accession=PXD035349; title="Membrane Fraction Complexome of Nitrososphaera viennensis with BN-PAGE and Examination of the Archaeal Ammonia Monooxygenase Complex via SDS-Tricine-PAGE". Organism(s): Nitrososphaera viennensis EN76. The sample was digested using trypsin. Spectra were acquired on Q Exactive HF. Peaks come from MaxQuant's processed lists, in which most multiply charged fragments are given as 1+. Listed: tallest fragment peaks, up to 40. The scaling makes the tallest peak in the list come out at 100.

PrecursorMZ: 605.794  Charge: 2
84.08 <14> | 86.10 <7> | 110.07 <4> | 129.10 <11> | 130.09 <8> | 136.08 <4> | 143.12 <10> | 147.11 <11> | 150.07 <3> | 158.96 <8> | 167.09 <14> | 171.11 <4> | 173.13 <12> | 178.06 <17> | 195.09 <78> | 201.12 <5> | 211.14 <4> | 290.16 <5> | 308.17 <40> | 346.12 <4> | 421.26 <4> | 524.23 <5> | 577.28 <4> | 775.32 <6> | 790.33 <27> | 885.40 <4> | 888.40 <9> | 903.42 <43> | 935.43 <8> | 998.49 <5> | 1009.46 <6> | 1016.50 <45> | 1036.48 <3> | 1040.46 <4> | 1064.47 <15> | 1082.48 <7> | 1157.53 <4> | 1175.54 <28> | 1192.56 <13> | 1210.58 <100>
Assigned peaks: 84.08 immonium K-NH3, 86.10 immonium L/I, 110.07 immonium H, 129.10 y1-H2O, 130.09 y1-NH3, 143.12 internal-LG-CO, 147.11 y1, 167.09 a2, 171.11 internal-LG, 195.09 b2, 290.16 b3-H2O, 308.17 b3, 421.26 b4, 524.23 b10-NH3^2+, 577.28 y10^2+, 790.33 y7, 885.40 y8-H2O, 903.42 y8, 998.49 y9-H2O, 1016.50 y9, 1036.48 a10, 1064.47 b10, 1210.58 p
Interpretation: GHLLGFSSNEK + a sodium ion in place of a proton (+21.982 Da) (site open)
Est. probability: 0.90
Source protein: succinate dehydrogenase (sdhB, A0A060HCL0); Taxon: Nitrososphaera viennensis